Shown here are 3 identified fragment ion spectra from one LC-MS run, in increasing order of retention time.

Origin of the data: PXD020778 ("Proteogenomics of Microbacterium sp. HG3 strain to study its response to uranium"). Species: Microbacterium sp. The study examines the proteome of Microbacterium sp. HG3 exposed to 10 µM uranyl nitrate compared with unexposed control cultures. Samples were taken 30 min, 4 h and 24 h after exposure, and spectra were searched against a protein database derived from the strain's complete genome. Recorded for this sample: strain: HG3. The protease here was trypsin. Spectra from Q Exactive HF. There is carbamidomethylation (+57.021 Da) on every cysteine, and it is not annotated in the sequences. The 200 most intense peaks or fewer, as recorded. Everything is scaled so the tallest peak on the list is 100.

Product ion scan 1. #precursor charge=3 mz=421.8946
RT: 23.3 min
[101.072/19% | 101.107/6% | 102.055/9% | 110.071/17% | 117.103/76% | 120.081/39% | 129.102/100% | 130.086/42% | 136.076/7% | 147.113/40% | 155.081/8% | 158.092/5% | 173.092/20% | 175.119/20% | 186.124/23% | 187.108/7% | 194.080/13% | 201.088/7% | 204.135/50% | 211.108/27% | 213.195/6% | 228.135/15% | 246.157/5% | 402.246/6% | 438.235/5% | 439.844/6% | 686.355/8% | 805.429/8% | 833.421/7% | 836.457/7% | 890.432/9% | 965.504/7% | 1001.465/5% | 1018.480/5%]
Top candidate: VQAELRESFGK - 0.99
Elemental formula: C55H90N16O18
Calculated mass: 1262.6619 Da
Explained intensity: 62%
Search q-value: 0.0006
Measured neutral mass: 1262.662 Da
Fragment assignments: 101.072: imm(Q), 101.107: imm(K), 102.055: imm(E), 120.081: imm(F), 129.102: y1-18, 130.086: y1-17, 147.113: y1, 186.124: y2-18, 187.108: y2-17, 204.135: y2, 211.108: b2-17, 228.135: b2, 438.235: y4, 836.457: y7, 965.504: y8

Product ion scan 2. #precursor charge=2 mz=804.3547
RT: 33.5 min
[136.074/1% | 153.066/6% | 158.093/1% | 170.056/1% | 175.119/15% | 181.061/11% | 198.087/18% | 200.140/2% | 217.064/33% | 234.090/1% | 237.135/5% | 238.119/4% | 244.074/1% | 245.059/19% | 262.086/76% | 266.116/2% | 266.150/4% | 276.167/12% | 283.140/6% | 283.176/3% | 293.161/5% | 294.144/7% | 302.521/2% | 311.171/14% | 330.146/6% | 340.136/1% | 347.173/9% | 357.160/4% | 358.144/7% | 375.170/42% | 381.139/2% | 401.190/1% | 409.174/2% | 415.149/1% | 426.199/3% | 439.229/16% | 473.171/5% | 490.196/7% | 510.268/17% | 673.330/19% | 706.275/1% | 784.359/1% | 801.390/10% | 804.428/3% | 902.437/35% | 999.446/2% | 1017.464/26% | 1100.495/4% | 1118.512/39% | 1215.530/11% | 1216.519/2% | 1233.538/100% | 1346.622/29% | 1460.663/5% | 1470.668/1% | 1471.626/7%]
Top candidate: M(+15.99)NIDTDTQYAYTR - 0.99
Elemental formula: C67H102N18O26S
Calculated mass: 1606.6933 Da
Explained intensity: 82%
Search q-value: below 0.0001
Measured neutral mass: 1606.695 Da
Fragment assignments: 136.074: imm(Y), 158.093: y1-17, 175.119: y1, 198.087: b2-64, 234.090: a2, 244.074: b2-18, 245.059: b2-17, 262.086: b2, 276.167: y2, 311.171: b3-64, 347.173: a3, 357.160: b3-18, 358.144: b3-17, 375.170: b3, 426.199: b4-64, 439.229: y3, 473.171: b4-17, 490.196: b4, 510.268: y4, 673.330: y5, 706.275: b6, 784.359: y6-17, 801.390: y6, 902.437: y7, 999.446: y8-18, 1017.464: y8, 1100.495: y9-18, 1118.512: y9, 1215.530: y10-18, 1233.538: y10, 1346.622: y11, 1460.663: y12

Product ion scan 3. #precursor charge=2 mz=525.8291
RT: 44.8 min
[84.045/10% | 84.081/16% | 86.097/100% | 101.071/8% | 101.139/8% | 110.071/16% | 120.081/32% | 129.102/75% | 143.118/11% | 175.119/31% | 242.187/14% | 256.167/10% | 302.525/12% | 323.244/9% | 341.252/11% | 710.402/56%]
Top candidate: LKVPPMLPR - 0.90
Elemental formula: C49H87N13O10S
Calculated mass: 1049.6420 Da
Explained intensity: 56%
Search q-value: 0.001
Measured neutral mass: 1049.644 Da
Fragment assignments: 84.081: imm(K-17), 86.097: imm(L/I), 175.119: y1, 242.187: b2, 323.244: b3-18, 341.252: b3, 710.402: y6